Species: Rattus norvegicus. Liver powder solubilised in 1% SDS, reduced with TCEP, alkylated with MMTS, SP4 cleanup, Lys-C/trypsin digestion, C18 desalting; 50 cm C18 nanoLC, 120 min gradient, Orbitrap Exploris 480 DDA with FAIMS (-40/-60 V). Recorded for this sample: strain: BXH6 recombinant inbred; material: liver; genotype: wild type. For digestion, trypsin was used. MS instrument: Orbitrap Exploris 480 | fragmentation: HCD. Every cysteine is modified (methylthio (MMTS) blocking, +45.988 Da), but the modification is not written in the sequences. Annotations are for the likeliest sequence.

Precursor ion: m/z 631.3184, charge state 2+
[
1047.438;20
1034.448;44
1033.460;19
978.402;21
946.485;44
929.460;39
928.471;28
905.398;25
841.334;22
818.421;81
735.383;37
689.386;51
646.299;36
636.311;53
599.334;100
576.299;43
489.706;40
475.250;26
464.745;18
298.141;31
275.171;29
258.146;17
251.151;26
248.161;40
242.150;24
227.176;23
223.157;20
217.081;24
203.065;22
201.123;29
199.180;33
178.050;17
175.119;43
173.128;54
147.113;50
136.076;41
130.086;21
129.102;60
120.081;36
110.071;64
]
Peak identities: y1 at 147.113, y2 at 275.171, y4 at 475.250, y5 at 576.299, y6 at 689.386, y7 at 818.421, y8 at 946.485, b2 at 203.065, y1-H2O at 129.102, y1-NH3 at 130.086, y2-NH3 at 258.146, y8-H2O at 928.471, y8-NH3 at 929.460, y8-H2O 2+ at 464.745, b3-H2O at 298.141
Best match: DSLQELTAEQK, confident, 99%
Mods: none | Chemical formula: C52H88N14O22 | Intensity explained: 39% | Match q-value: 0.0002 | Protein: Nuclear pore complex protein Nup88 (Nup88, O08658) | Position in protein: 437-447 | Species: Rattus norvegicus | Neutral mass: 1260.622 Da | Order taken from the database: D1-S2, A8-E9